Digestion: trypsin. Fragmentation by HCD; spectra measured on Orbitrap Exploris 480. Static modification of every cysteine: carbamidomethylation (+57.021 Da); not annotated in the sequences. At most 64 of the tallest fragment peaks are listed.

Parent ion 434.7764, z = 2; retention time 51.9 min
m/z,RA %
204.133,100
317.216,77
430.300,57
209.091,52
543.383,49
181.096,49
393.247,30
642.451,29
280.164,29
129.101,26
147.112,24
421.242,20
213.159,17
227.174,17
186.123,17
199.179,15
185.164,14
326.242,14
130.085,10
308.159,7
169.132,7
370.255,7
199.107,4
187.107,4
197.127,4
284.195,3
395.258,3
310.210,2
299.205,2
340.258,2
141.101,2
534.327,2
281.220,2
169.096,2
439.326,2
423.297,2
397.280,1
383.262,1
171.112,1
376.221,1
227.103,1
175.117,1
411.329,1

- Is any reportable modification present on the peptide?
  Nope.

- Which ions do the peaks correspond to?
  129.101,y1-H2O+
130.085,y1-NH3+
147.112,y1+
169.132,int PV-CO
171.112,int LG
185.164,int VL-CO
186.123,y2-H2O+
187.107,y2-NH3+
197.127,int PV
199.107,a2+
199.179,int LL-CO
204.133,y2+
209.091,b2-H2O+
213.159,int VL
227.103,b2+
227.174,int LL
284.195,int LLG
299.205,y3-H2O+
308.159,b3-H2O+
310.210,int PVL
317.216,y3+
326.242,int VLL
340.258,int LLL
370.255,y7++
397.280,int LLLG
421.242,b4-H2O+
423.297,int PVLL
430.300,y4+
439.326,int VLLL
534.327,b5-H2O+
543.383,y5+
642.451,y6+

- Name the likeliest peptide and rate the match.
  EPVLLLGK
Posterior probability: 99%